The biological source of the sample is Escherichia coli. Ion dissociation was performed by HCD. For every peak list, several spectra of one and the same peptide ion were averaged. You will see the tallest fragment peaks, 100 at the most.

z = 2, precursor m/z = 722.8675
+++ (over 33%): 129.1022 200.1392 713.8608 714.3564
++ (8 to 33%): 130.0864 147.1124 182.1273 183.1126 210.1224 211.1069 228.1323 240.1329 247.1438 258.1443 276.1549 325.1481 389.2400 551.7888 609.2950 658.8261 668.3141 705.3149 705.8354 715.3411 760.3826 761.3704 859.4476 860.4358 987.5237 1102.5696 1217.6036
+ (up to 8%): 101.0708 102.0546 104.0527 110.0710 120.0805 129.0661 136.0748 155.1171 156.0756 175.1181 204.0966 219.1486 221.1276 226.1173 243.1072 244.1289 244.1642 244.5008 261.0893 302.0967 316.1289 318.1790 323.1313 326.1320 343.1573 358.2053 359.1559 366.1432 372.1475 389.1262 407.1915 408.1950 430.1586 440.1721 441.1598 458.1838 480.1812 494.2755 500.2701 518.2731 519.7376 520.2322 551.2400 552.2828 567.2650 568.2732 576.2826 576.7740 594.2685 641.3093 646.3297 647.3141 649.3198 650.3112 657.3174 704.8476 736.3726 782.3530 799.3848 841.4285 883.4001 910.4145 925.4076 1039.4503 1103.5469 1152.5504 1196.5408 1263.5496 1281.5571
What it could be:
  QVDDKVNQELEK	0.99
Modifications: none | Molecular formula: C60H101N17O24 | Monoisotopic mass: 1443.7205 Da | Matched intensity: 73% | Bonds covered: 11 of 11 | Organism: Escherichia coli
What each peak is:
prec-17^2+	714.36
prec-18^2+	713.86
y1-18	129.10
a2	200.14
y1	147.11
y10	1217.60
y6	760.38
y2-18	258.14
y2	276.15
y7	859.45
y1-17	130.09
y9^2+	551.79
y3	389.24
y9	1102.57
b6-17	668.31
y8	987.52
b3-18	325.15
y11^2+	658.83
b2	228.13
b2-17	211.11
y10^2+	609.30
b2-18	210.12
b9-17^2+	520.23
immonium E	102.05
a1	101.07
b4-18	440.17
y4	518.27
y9^2+ iso1	552.28
y11-17^2+	650.31
b3	343.16
b10-18^2+	576.28
b9-17	1039.45
y8^2+	494.28
y5	646.33
int. NQ	243.11
b5-18	568.27
b10-17	1152.55
b3-17	326.13
int. NQE	372.15
b10-17^2+	576.77
b7	799.38
b11-17^2+	641.31
int. DK	244.13
y4-18	500.27
b8-17	910.41
b4	458.18
b7-17	782.35
b11-17	1281.56
y7-18	841.43
int. DDK	359.16
b9-18^2+	519.74
b4-17	441.16